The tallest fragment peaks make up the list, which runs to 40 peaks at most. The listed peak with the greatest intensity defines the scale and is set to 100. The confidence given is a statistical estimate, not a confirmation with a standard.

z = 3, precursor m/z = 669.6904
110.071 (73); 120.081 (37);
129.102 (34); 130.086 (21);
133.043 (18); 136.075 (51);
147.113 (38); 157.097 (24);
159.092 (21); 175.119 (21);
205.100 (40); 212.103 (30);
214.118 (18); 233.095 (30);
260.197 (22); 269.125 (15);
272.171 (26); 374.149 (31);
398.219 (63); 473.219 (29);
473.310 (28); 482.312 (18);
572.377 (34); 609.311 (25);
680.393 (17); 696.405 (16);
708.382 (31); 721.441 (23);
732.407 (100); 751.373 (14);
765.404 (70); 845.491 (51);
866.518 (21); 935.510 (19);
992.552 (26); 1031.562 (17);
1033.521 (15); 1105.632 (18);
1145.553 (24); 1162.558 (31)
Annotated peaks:
147.113 → y1
260.197 → y2
473.310 → y4
572.377 → y5
732.407 → y6
845.491 → y7
1031.562 → y9
398.219 → b3
609.311 → b5
708.382 → b6
765.404 → b7
1033.521 → b10
1162.558 → b11
129.102 → y1-H2O
130.086 → y1-NH3
157.097 → internal VG
212.103 → internal PN
214.118 → internal NV
269.125 → internal GPN
374.149 → internal C(cam)VN
473.219 → internal C(cam)VNV
110.071 → immonium H
120.081 → immonium F
133.043 → immonium C(cam)
Possible peptides:
1) IFHPNVGPNGEIC(cam)VNVLK (confidence 99%)
Mods: carbamidomethylation on C13
Molecular formula: C90H143N25O25S
Error: +4.3 ppm
Matched intensity: 69%
Bond coverage: 12 of 17
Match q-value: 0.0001
Measured neutral mass: 2006.049 Da
Order not fixed by the main ion series: I1-H3, P4-N5, P8-N9, N15-V16

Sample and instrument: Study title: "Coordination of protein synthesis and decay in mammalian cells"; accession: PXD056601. Biological source: Mus musculus. Digested with trypsin. The fragmentation method was HCD, and the measurements were made on Orbitrap Exploris 480.